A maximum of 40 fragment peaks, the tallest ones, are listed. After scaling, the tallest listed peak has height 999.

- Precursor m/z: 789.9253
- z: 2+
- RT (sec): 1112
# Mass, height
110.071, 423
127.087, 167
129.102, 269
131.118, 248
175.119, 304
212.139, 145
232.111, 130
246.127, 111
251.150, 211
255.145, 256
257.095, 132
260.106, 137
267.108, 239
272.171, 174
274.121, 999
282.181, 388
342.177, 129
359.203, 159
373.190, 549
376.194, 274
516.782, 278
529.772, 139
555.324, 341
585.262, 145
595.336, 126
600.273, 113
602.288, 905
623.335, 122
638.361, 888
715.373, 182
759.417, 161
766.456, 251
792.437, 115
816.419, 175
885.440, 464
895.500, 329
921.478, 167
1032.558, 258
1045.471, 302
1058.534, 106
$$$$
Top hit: LC[+57.0215]VLHEK[+43.0058]TPVSPR (likely)
Peaks accounted for:
110.071,imm H
175.119,y1
232.111,int. C[+57.0215]V-CO
246.127,a2
251.150,int. LH
255.145,y2-NH3
260.106,int. C[+57.0215]V
267.108,int. HE
272.171,y2
274.121,b2
342.177,y3-NH3
359.203,y3
373.190,b3
555.324,y5
595.336,a5
623.335,b5
638.361,y6-H2O

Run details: Organism: Vicugna pacos. Conditions of this sample: material: follicular fluid; time: preovulatory (7-9 mm follicles). Enzyme: trypsin. Acquisition: HCD on Q Exactive.